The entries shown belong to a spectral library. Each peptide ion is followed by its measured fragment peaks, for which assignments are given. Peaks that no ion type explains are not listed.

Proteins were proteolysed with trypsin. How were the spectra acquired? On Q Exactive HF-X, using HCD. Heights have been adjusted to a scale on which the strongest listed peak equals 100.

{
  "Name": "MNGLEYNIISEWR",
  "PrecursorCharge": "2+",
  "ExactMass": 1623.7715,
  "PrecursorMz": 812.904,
  "mz_values": [104.055, 136.077, 175.121, 246.094, 285.160, 303.116, 341.222, 361.201, 388.206, 414.204, 416.204, 577.280, 690.367, 803.452, 917.493, 1080.559, 1209.608, 1379.715],
  "intensity_values": [38.5, 30.0, 23.4, 41.3, 16.2, 96.4, 16.3, 61.6, 26.0, 23.6, 19.8, 78.6, 81.3, 32.7, 64.9, 97.6, 100.0, 38.1],
  "label": ["Imm-M", "Imm-Y", "y1+", "b2+", "int NGL", "b3+", "int NII", "y2+", "a4+", "int NGLE", "b4+", "y4+", "y5+", "y6+", "y7+", "y8+", "y9+", "y11+"]
}
Conf.: very strong